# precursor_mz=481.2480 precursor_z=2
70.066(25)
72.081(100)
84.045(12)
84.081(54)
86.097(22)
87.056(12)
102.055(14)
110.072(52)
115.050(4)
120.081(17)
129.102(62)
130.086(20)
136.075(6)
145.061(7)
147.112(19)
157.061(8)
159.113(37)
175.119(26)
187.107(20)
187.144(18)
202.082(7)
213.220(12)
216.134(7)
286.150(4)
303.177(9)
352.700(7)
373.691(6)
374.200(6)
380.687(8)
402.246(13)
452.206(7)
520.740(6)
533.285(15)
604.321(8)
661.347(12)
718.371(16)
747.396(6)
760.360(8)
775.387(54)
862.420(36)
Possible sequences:
1. VSGGGAMVQR [firm, 99%]
Modified residues: none
Mass error: +0.4 ppm
Share of listed intensity explained: 51%
Backbone bonds with an ion: 9 of 9
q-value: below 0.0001
Protein's organism: Dreissena polymorpha
Measured neutral mass: 960.481 Da
Annotation: 72.081 is V immonium, 84.045 is Q-NH3 immonium, 87.056 is internal GG-CO, 115.050 is internal GG, 145.061 is internal SG, 159.113 is a2, 175.119 is y1, 187.107 is b2, 202.082 is internal SGG, 216.134 is a3, 286.150 is y2-NH3, 303.177 is y2, 402.246 is y3, 533.285 is y4, 604.321 is y5, 661.347 is y6, 718.371 is y7, 775.387 is y8, 862.420 is y9

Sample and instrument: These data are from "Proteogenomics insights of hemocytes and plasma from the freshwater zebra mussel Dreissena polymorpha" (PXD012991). Source organism: Dreissena polymorpha. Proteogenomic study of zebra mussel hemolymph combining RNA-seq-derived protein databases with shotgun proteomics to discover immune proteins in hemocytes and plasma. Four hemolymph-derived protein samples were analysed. The proteins had been digested by trypsin. The mass spectrometer was Q Exactive.